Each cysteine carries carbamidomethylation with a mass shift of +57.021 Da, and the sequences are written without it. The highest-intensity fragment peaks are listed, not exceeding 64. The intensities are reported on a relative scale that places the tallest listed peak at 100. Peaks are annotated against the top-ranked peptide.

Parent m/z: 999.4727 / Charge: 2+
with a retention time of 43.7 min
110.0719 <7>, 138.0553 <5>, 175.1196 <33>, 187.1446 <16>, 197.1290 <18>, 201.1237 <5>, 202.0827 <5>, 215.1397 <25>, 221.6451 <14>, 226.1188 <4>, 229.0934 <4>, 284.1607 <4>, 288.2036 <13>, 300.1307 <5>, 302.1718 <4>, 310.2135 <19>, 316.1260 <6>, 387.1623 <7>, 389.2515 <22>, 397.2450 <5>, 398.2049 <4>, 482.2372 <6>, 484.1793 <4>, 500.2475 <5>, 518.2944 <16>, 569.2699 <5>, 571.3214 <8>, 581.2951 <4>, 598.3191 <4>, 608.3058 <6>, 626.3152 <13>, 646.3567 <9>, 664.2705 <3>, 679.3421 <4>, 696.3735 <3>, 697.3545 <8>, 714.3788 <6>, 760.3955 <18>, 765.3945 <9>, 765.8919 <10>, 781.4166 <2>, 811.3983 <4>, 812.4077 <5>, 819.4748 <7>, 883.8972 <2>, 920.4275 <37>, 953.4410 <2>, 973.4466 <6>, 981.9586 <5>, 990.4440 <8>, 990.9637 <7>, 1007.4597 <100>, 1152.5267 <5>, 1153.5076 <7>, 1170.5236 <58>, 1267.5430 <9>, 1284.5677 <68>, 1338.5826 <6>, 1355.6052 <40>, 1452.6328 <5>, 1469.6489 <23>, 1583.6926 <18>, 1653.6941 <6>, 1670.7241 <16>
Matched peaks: 175.1196 = y(1) +R; 288.2036 = y(2) +I; 389.2515 = y(3) +T; 518.2944 = y(4) +E; 646.3567 = y(5) +Q; 760.3955 = y(6) +N; 920.4275 = y(7) +C; 1007.4597 = y(8) +S; 1170.5236 = y(9) +Y; 1284.5677 = y(10) +N; 1355.6052 = y(11) +A; 1469.6489 = y(12) +N; 1583.6926 = y(13) +N; 1670.7241 = y(14) +S; 215.1397 = b(2) +LT; 714.3788 = b(7); 1153.5076 = y(9)-NH3; 1267.5430 = y(10)-NH3; 1338.5826 = y(11)-NH3; 1452.6328 = y(12)-NH3; 1653.6941 = y(14)-NH3; 883.8972 = y(15)-NH3^2; 197.1290 = b(2)-H2O; 310.2135 = b(3)-H2O; 397.2450 = b(4)-H2O; 626.3152 = b(6)-NH3; 696.3735 = b(7)-H2O; 697.3545 = b(7)-NH3; 811.3983 = b(8)-NH3; 187.1446 = a(2); 990.9637 = p-NH3^2; 201.1237 = int LS; 202.0827 = int SN; 229.0934 = int NN; 284.1607 = int TLS-H2O; 300.1307 = int NNA; 302.1718 = int TLS; 316.1260 = int SNN; 387.1623 = int SNNA; 812.4077 = b(8)-NH3 isotope
Possible peptides: {"LTLSNNANYSCNQETIR": "firm"}
Chemical formula: C81H132N26O31S | Monoisotopic mass: 1996.9273 Da | Explained intensity: 83% | Protein's organism: Homo sapiens | Neutral mass: 1996.931 Da | Residues whose order the peaks leave open: L1-T2

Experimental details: The sample was taken from Homo sapiens. Recorded for this sample: material: bladder tissue; method: LC-MS/MS, Q Exactive HF. MS2 fragmentation method: HCD.